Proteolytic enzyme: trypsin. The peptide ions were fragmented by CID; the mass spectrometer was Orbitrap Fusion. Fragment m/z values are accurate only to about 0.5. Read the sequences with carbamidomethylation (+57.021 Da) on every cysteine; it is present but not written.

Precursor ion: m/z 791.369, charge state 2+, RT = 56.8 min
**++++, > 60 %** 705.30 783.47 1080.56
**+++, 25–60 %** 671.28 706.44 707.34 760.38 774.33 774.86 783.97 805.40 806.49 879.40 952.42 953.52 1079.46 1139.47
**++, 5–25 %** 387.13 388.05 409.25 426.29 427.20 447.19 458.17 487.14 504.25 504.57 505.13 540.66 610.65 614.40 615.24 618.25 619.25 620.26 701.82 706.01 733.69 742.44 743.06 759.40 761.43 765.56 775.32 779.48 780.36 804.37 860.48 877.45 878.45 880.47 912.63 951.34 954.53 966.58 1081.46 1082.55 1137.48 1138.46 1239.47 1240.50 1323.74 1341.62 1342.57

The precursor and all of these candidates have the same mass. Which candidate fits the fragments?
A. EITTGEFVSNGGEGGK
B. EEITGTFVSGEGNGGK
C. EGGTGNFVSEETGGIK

Choose A, EITTGEFVSNGGEGGK.

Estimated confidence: 99%
Matched peaks:
m/z 427.20: b4-H2O
m/z 447.19: y5
m/z 504.25: y6
m/z 618.25: y7
m/z 705.30: y8
m/z 760.38: b7-H2O
m/z 761.43: b7-H2O isotope
m/z 804.37: y9
m/z 877.45: b8
m/z 951.34: y10
m/z 1080.56: y11
m/z 1081.46: y11 isotope
m/z 1137.48: y12